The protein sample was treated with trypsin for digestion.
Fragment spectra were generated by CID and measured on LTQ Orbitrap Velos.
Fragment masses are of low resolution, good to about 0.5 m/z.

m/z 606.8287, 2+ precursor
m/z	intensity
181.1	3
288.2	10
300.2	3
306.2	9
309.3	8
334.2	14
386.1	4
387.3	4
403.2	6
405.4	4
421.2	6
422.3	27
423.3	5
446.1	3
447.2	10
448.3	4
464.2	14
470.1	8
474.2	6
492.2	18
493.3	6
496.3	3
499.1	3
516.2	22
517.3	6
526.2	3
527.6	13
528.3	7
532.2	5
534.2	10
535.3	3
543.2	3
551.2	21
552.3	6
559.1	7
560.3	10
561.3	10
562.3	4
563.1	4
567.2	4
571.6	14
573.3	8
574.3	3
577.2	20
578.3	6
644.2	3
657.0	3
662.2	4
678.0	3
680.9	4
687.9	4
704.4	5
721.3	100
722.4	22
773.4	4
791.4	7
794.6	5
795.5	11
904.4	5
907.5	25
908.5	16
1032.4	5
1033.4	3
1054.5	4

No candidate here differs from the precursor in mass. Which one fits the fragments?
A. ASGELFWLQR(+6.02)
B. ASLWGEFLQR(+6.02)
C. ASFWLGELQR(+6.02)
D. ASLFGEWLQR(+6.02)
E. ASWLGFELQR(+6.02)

C, which is ASFWLGELQR(+6.02).

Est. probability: 98%
Fragment matches: 181.1 [y1], 288.2 [b3-H2O], 306.2 [b3], 309.3 [y2], 422.3 [y3], 423.3 [y3 M+1], 464.2 [a4], 474.2 [b4-H2O], 492.2 [b4], 493.3 [b4 M+1], 534.2 [y4-NH3], 535.3 [y4-NH3 M+1], 551.2 [y4], 552.3 [y4 M+1], 571.6 [y9++], 577.2 [a5], 644.2 [b6-H2O], 662.2 [b6], 704.4 [y6-NH3], 721.3 [y6], 722.4 [y6 M+1], 773.4 [b7-H2O], 791.4 [b7], 904.4 [b8], 907.5 [y7], 908.5 [y7 M+1], 1032.4 [b9], 1033.4 [b9 M+1], 1054.5 [y8]